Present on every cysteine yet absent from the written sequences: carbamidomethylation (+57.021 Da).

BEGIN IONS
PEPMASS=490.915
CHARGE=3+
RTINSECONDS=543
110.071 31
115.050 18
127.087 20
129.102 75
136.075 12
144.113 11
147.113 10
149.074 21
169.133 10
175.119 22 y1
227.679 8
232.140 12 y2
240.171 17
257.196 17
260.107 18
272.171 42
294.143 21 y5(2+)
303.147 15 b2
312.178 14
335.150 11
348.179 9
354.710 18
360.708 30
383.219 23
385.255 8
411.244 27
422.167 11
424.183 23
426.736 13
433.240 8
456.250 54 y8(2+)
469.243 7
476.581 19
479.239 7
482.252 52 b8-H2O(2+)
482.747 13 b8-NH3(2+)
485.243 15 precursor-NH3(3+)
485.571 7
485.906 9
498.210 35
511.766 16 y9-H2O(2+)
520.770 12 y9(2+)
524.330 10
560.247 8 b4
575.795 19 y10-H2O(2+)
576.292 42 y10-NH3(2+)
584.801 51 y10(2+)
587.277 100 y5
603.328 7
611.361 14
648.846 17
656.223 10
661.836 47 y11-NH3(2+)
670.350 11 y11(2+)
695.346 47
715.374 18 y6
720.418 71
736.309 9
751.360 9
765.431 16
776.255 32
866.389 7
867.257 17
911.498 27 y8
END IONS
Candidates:
1. MK[Carbamyl]QEPVKPEEGR [fairly confident, 90%]
Modified residues: carbamylation on K2 | Theoretical neutral mass: 1469.7297 Da | Matched intensity: 39% | Bonds covered: 8 of 11 | Species: Homo sapiens | Neutral mass: 1469.723 Da | Stretches of unproven order: P5-V6, P8-E10

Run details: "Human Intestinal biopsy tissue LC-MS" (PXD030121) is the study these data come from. Sample organism: Homo sapiens. Proteolytic enzyme: trypsin. Instrument: Orbitrap Exploris 480, HCD.